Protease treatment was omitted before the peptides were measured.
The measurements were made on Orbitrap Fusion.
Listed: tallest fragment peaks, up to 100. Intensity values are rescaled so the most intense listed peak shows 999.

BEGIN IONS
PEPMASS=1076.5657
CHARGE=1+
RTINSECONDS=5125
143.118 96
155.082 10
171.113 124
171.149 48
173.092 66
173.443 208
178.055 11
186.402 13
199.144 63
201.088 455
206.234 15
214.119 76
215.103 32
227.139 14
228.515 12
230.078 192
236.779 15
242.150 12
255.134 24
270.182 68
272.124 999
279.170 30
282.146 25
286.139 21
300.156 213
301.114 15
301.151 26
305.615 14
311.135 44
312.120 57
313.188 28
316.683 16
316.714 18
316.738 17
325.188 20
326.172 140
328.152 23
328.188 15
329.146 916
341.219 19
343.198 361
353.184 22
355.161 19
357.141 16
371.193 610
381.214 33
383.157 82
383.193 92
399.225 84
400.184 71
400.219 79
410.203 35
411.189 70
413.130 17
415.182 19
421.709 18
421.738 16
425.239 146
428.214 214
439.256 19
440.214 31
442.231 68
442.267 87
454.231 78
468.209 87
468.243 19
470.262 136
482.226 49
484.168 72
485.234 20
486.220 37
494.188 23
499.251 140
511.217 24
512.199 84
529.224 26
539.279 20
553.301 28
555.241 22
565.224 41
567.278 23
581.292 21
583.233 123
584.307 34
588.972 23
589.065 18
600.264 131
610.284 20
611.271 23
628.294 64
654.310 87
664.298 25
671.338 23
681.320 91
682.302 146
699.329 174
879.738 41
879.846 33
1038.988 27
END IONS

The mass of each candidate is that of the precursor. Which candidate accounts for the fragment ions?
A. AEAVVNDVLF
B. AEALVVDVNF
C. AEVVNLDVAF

A fits best. Matched b and y ions stand at 7 for A, 2 for B and 3 for C.

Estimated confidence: very strong
Peak identities: 173.092 = a2 | 201.088 = b2 | 270.182 = internal AVV | 272.124 = b3 | 279.170 = y2 | 282.146 = internal EAV-H2O | 300.156 = internal EAV | 313.188 = internal VVN | 328.188 = internal DVL | 329.146 = internal VND | 343.198 = a4 | 371.193 = b4 | 399.225 = internal EAVV | 428.214 = internal VVND | 442.231 = internal NDVL | 442.267 = a5 | 470.262 = b5 | 567.278 = b6-NH3 | 584.307 = b6 | 671.338 = a7 | 681.320 = b7-H2O | 682.302 = b7-NH3 | 699.329 = b7